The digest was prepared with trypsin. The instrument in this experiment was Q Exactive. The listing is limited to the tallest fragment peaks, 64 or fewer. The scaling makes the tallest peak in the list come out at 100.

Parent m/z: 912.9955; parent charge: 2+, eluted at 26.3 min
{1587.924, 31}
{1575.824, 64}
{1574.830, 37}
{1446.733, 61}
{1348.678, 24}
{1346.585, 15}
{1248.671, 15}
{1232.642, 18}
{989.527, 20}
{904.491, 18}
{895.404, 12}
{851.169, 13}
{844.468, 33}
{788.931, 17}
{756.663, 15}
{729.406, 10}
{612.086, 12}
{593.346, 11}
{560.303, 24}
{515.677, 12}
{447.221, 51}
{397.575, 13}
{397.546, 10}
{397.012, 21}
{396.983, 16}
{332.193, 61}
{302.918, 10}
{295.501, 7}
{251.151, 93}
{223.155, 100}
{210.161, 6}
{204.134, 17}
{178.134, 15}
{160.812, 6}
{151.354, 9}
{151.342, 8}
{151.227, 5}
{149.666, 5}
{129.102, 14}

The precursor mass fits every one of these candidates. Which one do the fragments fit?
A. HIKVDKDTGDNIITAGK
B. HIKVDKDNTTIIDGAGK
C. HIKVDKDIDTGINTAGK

HIKVDKDNTTIIDGAGK, candidate B.

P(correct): 99%
Peaks accounted for:
129.10 → y1-H2O
204.13 → y2
223.16 → a2
251.15 → b2
332.19 → y4
447.22 → y5
560.30 → y6
593.35 → b5
844.47 → y16++
904.49 → p-NH3++
989.53 → y10
1232.64 → y12
1248.67 → b11-NH3
1446.73 → y14
1574.83 → y15
1575.82 → y15 isotope